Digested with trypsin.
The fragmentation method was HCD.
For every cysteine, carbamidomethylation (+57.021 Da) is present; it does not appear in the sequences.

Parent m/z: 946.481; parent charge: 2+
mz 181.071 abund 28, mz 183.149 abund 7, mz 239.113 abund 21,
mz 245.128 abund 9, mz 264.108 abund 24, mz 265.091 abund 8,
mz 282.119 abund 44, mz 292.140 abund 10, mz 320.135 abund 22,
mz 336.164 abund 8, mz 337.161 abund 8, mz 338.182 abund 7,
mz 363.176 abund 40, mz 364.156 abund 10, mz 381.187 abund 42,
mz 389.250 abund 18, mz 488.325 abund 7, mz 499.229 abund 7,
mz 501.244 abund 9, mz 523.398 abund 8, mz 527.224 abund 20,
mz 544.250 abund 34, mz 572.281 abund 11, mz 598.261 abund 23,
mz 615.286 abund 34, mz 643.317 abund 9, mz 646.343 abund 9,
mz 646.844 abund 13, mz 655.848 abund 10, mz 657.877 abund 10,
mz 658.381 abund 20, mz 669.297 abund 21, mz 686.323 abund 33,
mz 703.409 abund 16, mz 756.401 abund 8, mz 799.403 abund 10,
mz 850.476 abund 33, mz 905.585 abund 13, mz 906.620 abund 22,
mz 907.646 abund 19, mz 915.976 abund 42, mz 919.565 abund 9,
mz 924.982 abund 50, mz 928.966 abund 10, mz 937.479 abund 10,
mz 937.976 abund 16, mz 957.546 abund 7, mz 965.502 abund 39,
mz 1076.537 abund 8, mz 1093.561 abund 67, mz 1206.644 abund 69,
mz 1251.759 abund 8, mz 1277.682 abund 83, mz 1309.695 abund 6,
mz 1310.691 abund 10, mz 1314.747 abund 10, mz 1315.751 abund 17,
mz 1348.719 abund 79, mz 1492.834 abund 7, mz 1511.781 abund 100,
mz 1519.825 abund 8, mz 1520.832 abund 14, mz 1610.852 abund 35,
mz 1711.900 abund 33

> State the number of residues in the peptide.
16 amino acid residues.

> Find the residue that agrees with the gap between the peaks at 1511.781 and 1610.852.
The two peaks differ by 99.071; this matches valine (V), residue mass 99.068.

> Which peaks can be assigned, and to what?
1511.781 [y13]; 1277.682 [y11]; 1348.719 [y12]; 1206.644 [y10]; 1093.561 [y9]; 282.119 [b2]; 381.187 [b3]; 363.176 [b3-18]; 965.502 [y8]; 1610.852 [y14]; 615.286 [b5]; 544.250 [b4]; 686.323 [b6]; 850.476 [y7]; 1711.900 [y15]; 181.071 [b1]; 264.108 [b2-18]; 389.250 [y3]; 937.976 [prec-17^2]; 703.409 [y6]; 937.479 [prec-18^2]; 799.403 [b7]; 1076.537 [y9-17]; 756.401 [y13^2]

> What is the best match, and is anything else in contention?
(+43.01)-HTVYAALQDFSQVTLR
Confidence in the match: firm
Other possibilities: none in contention

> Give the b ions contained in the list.
b1, b2, b3, b4, b5, b6 and b7.

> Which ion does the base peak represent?
m/z 1511.781 is labelled y13, which refers to the last 13 residues (YAALQDFSQVTLR), charge 1+.